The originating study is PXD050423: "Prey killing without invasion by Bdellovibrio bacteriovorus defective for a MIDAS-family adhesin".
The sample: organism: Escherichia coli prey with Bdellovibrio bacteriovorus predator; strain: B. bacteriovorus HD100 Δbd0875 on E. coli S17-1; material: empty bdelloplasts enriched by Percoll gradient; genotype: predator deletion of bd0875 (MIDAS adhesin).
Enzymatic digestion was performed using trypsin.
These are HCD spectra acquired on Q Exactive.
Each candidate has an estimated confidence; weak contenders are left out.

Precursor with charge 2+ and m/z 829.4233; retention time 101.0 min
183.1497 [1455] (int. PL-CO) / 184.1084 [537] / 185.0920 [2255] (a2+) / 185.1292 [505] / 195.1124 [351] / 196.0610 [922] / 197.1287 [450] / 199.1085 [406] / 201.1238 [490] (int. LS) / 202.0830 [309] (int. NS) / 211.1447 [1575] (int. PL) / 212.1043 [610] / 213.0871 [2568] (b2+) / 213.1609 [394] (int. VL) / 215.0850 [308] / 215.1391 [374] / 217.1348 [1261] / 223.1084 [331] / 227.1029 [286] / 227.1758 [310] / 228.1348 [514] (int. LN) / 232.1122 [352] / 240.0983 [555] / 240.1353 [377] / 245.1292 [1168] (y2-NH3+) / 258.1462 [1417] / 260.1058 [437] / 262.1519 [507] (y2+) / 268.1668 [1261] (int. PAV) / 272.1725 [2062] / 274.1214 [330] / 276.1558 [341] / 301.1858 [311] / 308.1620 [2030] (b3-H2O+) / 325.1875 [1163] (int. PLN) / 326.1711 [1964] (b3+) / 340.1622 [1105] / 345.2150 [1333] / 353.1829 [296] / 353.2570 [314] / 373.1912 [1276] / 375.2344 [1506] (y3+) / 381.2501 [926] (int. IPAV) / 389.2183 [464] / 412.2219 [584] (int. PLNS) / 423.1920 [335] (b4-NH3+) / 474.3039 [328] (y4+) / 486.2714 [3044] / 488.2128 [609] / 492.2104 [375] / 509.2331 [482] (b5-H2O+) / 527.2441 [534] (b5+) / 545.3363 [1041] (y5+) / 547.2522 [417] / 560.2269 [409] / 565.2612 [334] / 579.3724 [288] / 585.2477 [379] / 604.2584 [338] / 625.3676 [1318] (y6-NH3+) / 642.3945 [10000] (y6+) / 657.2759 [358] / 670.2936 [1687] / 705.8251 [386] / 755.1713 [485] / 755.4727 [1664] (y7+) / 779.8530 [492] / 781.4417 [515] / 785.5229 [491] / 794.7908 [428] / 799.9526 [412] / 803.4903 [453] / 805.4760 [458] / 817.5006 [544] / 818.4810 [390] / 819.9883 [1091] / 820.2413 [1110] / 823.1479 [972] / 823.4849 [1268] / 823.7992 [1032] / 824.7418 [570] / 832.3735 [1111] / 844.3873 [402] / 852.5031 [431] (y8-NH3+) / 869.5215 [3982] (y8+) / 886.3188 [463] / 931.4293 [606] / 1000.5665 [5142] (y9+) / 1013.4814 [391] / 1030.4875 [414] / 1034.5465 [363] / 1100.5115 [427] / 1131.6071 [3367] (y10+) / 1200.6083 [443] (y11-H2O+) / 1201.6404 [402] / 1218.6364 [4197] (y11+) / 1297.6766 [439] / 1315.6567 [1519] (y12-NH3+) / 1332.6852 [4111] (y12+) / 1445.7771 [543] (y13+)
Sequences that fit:
1. DPLNSMMNIPAVLSR (prob. 0.99)
Mods: none | Calculated mass: 1656.8327 Da